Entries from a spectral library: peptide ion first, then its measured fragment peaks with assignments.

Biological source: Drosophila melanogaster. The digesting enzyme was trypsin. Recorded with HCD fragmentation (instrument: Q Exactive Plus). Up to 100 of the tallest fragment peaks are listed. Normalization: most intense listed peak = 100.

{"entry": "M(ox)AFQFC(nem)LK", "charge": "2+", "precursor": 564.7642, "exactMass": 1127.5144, "msms": [[84.045,7,"imm(Q-17)"],[84.081,13,"imm(K-17)"],[86.097,33,"imm(L/I)"],[88.134,3],[97.171,15],[99.056,5],[101.072,4,"imm(Q)"],[101.160,6],[102.178,3],[104.061,3],[120.081,42,"imm(F)"],[125.276,3],[127.087,28],[129.102,31,"y1-18"],[130.065,4],[130.087,13,"y1-17"],[136.076,9],[147.113,32,"y1"],[155.082,10,"b2-64"],[162.116,3],[163.539,3],[165.103,3],[173.128,5],[174.059,5],[175.119,5],[191.085,100,"a2"],[191.942,3],[201.069,12,"b2-18"],[208.653,4],[219.080,51,"b2"],[225.338,4],[229.097,30],[232.513,3],[257.092,11],[260.197,14,"y2"],[274.118,11],[274.155,3],[276.134,12,"FQ internal"],[281.075,3],[302.150,11,"b3-64"],[366.148,27,"b3"],[376.133,9,"FC(nem) internal"],[454.872,3],[479.536,3],[487.164,9],[488.254,26,"y3"],[496.238,25],[504.192,8,"QFC(nem) internal"],[504.226,3],[518.468,4],[523.243,6],[523.755,4],[532.766,73,"parent-64^2"],[556.253,12,"parent-17^2"],[585.260,4],[623.265,4,"b5-18"],[635.323,46,"y4"],[646.302,3],[689.823,4],[691.712,3],[708.937,4],[744.546,5],[745.364,4],[746.354,26,"y5-17"],[763.381,34,"y5"],[775.112,3],[788.403,3],[884.372,4],[910.451,65,"y6"],[912.443,4],[981.487,28,"y7"],[991.471,32],[996.407,3]]}
How sure: confident, 99%

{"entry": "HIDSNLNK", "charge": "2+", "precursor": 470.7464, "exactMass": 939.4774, "msms": [[66.894,5],[70.066,29],[72.082,17],[74.061,6],[84.045,8],[84.081,66,"imm(K-17)"],[86.061,6],[86.097,56,"imm(L/I)"],[87.056,16,"imm(N)"],[88.040,6,"imm(D)"],[88.150,5],[95.590,5],[97.168,18],[97.172,11],[98.588,5],[100.424,5],[101.072,7],[104.866,5],[107.281,5],[110.072,100,"imm(H)"],[112.087,11],[112.244,5],[115.430,5],[122.680,5],[125.463,6],[126.055,5],[128.071,6],[129.102,92,"y1-18"],[130.086,17,"y1-17"],[138.066,16],[139.275,5],[144.727,5],[147.113,36,"y1"],[159.077,6],[175.119,11],[187.071,7],[209.092,7],[223.156,52,"a2"],[226.118,17],[226.143,5],[240.135,5],[244.130,9,"y2-17"],[244.166,21],[251.150,39,"b2"],[254.658,6],[261.156,24,"y2"],[264.099,6],[270.181,14],[302.151,6],[366.177,10,"b3"],[394.933,6],[430.191,7,"IDSN internal"],[431.711,7],[452.224,6],[452.287,15],[462.232,7,"parent-17^2"],[462.735,8,"parent-17^2 iso1"],[539.744,6],[549.240,10,"b5-18"],[567.252,17,"b5"],[615.347,8],[639.814,9],[680.339,14,"b6"],[690.343,42,"y6"],[719.820,6],[724.382,6],[777.146,5],[794.380,6,"b7"],[803.427,18,"y7"],[885.013,7]]}
How sure: confident, 99%

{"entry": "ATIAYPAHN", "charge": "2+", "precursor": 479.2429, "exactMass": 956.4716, "msms": [[69.071,2],[70.066,4,"imm(P)"],[72.082,9],[74.061,3,"imm(T)"],[74.701,1],[83.061,1],[84.045,2],[84.081,8],[86.097,100,"imm(L/I)"],[87.056,1,"imm(N)"],[97.169,2],[97.171,1],[100.076,5],[101.072,1],[102.055,3],[110.072,14,"imm(H)"],[120.081,1],[127.087,2],[129.102,18],[130.087,6],[136.076,14,"imm(Y)"],[138.066,2],[143.118,14],[145.097,15,"a2"],[147.113,11],[155.082,5,"b2-18"],[157.134,22,"IA-28 internal"],[166.061,4],[171.113,8],[173.092,16,"b2"],[173.129,2],[175.119,2],[185.129,12,"IA internal"],[187.144,7,"TI-28 internal"],[197.129,1,"TI-18 internal"],[199.072,1],[201.123,1],[209.103,2,"AH internal"],[215.139,3,"TI internal"],[223.155,4],[226.118,1],[234.124,5],[235.108,1,"AY internal"],[240.171,3],[243.134,2],[244.129,1],[251.150,12],[252.109,2,"y2-18"],[268.166,20,"b3-18"],[270.120,19,"y2"],[275.208,1],[284.197,3],[285.156,2],[286.176,10,"b3"],[301.140,2,"y5^2"],[306.156,5,"PAH internal"],[310.176,4],[319.172,4],[324.167,1],[329.219,2,"a4"],[339.204,2,"b4-18"],[341.157,3,"y3"],[348.192,1,"IAY internal"],[351.141,2],[357.213,4,"b4"],[365.193,2],[394.729,8],[417.284,2],[420.199,2,"y4-18"],[421.184,2,"y4-17"],[422.738,20],[438.210,38,"y4"],[441.225,1],[451.271,2],[461.764,2],[469.220,3,"YPAH internal"],[469.265,1],[470.778,1],[494.299,1],[505.274,2],[511.258,1],[512.263,2],[535.300,3],[540.257,3],[546.325,4],[583.265,1],[592.305,4],[593.366,2],[601.273,19,"y5"],[620.389,1],[624.812,3],[648.384,3],[672.310,18,"y6"],[672.362,1],[675.368,8],[707.409,11],[785.395,7,"y7"],[788.451,9],[811.446,2],[892.408,2]]}
How sure: confident, 99%

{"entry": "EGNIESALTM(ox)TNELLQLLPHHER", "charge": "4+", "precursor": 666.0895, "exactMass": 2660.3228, "msms": [[183.113,5],[187.072,3,"b2"],[199.071,3],[199.181,2],[200.140,6,"NI-28 internal"],[214.053,3],[215.139,5,"LT internal"],[216.098,3,"TN internal"],[228.134,2,"NI internal"],[231.080,3,"TM(ox)-18 internal"],[233.165,4],[240.135,2],[242.150,8,"LQ internal"],[243.134,5,"IE internal"],[244.092,2,"NE internal"],[249.090,6,"TM(ox) internal"],[270.109,5,"ESA-18 internal"],[272.160,3,"SAL internal"],[283.104,32,"b3-18"],[288.119,4,"ESA internal"],[301.114,16,"b3"],[304.162,4,"y2"],[338.170,13,"y5^2"],[345.141,3,"TNE internal"],[351.166,12],[355.198,4],[355.234,6,"LLQ internal"],[357.177,5,"NIE internal"],[368.193,32],[369.177,4],[373.208,4,"SALT internal"],[386.203,6,"a4"],[394.712,5,"y6^2"],[396.188,15,"b4-18"],[414.199,5,"b4"],[440.216,2],[441.221,9,"y3"],[449.220,3],[451.254,3,"y7^2"],[466.230,2],[468.317,3,"LLQL internal"],[480.209,3],[484.240,4],[506.279,3,"y8-18^2"],[506.771,7,"y8-17^2"],[508.205,4],[515.283,6,"y8^2"],[525.230,7,"b5-18"],[543.244,3,"b5"],[550.265,4],[571.826,16,"y9^2"],[575.285,2],[576.967,4],[578.279,5,"y4"],[593.221,2],[610.650,8],[612.262,3,"b6-18"],[616.653,6,"y15^3"],[628.368,12,"y10^2"],[648.344,6],[654.347,2,"y16^3"],[663.349,4],[672.023,3],[675.332,100,"y5"],[683.300,5,"b7-18"],[683.883,2,"y11-18^2"],[684.284,6,"b7-17"],[684.383,3,"y11-18^2 iso1"],[692.888,10,"y11^2"],[699.357,3],[701.034,3],[701.310,9,"b7"],[706.307,2],[738.378,6],[746.388,3],[749.910,14,"y12^2"],[788.417,24,"y6"],[791.431,4,"y13-18^2"],[791.926,5,"y13-17^2"],[797.366,3,"b8-17"],[800.435,28,"y13^2"],[810.384,4],[814.394,5,"b8"],[841.953,6,"y14-64^2"],[846.425,7],[864.948,7,"y14-18^2"],[869.951,2],[873.951,14,"y14^2"],[883.971,3],[892.476,8,"y15-64^2"],[897.429,4,"b9-18"],[901.501,16,"y7"],[915.469,10,"y15-18^2"],[924.475,18,"y15^2"],[981.018,4,"y16^2"],[1029.559,15,"y8"],[1060.543,3],[1072.513,4],[1142.644,8,"y9"],[1255.729,3,"y10"]]}
How sure: confident, 99%

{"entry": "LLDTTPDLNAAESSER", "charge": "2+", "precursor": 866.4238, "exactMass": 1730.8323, "msms": [[120.081,3],[129.102,4],[132.055,2],[132.061,6],[132.172,2],[136.076,5],[142.123,2],[143.118,2],[147.113,3],[175.119,11,"y1"],[185.092,3],[197.129,2],[199.181,16,"a2"],[201.123,2,"LD-28 internal"],[215.139,4],[217.082,4,"DT internal"],[224.742,2],[227.176,10,"b2"],[229.118,3,"LD internal"],[254.150,3],[282.109,4],[283.201,2],[286.176,2],[298.176,3],[300.119,8],[312.156,6,"LDT-18 internal"],[330.166,3,"LDT internal"],[342.203,12,"b3"],[369.177,4],[372.166,4],[386.240,3],[391.195,2,"y3"],[395.193,6],[398.229,4],[413.204,6],[431.215,5,"LDTT internal"],[443.250,6,"b4"],[478.226,5,"y4"],[498.293,3],[499.277,3],[501.327,5],[508.276,6],[516.302,4,"a5"],[526.288,12,"b5-18"],[531.291,2],[544.299,5,"b5"],[551.330,2],[554.257,2],[588.262,2],[594.779,15,"y11^2"],[607.268,3,"y5"],[617.300,2],[645.303,5,"y12^2"],[663.322,3],[674.336,2],[678.306,7,"y6"],[738.875,4],[739.380,6],[747.884,5],[748.385,11],[749.344,6,"y7"],[760.800,3],[787.411,4],[814.409,4],[815.116,4],[820.398,2],[833.371,2],[833.452,2],[835.404,4],[836.445,3],[836.783,4],[840.410,2],[847.922,5],[848.415,6],[856.431,13],[856.920,12],[863.383,10,"y8"],[969.460,3],[973.508,2],[976.469,10,"y9"],[989.471,3],[1016.518,2],[1044.547,2],[1091.493,5,"y10"],[1131.571,7],[1142.618,2],[1154.594,4],[1176.616,2],[1188.550,100,"y11"],[1229.652,2],[1256.656,3],[1257.665,3],[1262.616,3],[1289.598,14,"y12"],[1357.698,5],[1358.699,7],[1390.648,7,"y13"],[1418.677,2],[1476.733,3],[1505.674,12,"y14"]]}
How sure: confident, 99%